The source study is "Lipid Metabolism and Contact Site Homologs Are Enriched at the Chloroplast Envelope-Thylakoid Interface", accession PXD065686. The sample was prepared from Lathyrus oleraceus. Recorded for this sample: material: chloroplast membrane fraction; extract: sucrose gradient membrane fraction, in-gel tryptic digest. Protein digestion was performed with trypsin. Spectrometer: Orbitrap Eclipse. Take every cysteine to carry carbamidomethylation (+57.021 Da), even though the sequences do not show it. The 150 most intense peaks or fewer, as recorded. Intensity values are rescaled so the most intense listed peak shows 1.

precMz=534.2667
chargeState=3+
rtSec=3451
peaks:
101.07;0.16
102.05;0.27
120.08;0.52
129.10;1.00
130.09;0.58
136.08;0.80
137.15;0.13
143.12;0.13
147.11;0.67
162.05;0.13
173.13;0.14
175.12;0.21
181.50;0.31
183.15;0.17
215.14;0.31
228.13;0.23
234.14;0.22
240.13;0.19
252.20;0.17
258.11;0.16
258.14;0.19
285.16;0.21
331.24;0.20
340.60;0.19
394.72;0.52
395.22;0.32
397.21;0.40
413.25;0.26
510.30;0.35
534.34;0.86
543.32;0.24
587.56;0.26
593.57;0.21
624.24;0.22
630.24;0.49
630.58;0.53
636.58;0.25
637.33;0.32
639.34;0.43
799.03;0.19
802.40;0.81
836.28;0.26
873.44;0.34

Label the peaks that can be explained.
147.11 [y1 +K], 234.14 [y2 +S], 397.21 [y3 +Y], 510.30 [y4 +L], 639.34 [y5 +E], 802.40 [y6 +Y], 873.44 [y7 +A], 228.13 [b2 +VQ], 285.16 [b3 +G], 129.10 [y1-H2O], 130.09 [y1-NH3], 101.07 [immonium Q], 102.05 [immonium E], 136.08 [immonium Y]

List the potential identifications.
VQGVSQEAYELYSK (very high)